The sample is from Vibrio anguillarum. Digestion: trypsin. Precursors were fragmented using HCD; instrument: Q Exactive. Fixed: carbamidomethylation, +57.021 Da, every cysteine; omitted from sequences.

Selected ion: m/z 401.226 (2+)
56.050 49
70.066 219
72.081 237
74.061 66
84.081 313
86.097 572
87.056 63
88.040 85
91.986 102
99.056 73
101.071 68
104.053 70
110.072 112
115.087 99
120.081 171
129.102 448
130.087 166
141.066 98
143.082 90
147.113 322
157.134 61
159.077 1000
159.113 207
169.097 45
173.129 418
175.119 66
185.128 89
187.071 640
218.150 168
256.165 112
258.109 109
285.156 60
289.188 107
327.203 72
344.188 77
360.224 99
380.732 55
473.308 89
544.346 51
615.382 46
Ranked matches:
#1 DAAALAAAK	0.99
Calculated mass: 800.4392 Da
Explained intensity: 68%
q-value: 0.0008
Protein match: Small ribosomal subunit protein uS2 (rpsB, A0A289GDV8)
Position in protein: 228-236
Precursor neutral mass: 800.437 Da
Stretches of unproven order: D1-A2
Assigned peaks: 159.077 -> a2 | 187.071 -> b2 | 86.097 -> imm. L/I | 129.102 -> y1-H2O | 147.113 -> y1 | 84.081 -> imm. K-NH3 | 218.150 -> y2 | 130.087 -> y1-NH3 | 256.165 -> int. AAL | 258.109 -> b3 | 289.188 -> y3 | 360.224 -> y4 | 115.087 -> int. AA-CO | 143.082 -> int. AA | 185.128 -> int. AL | 473.308 -> y5 | 88.040 -> a1 | 327.203 -> int. AAAL | 157.134 -> int. AL-CO | 544.346 -> y6 | 615.382 -> y7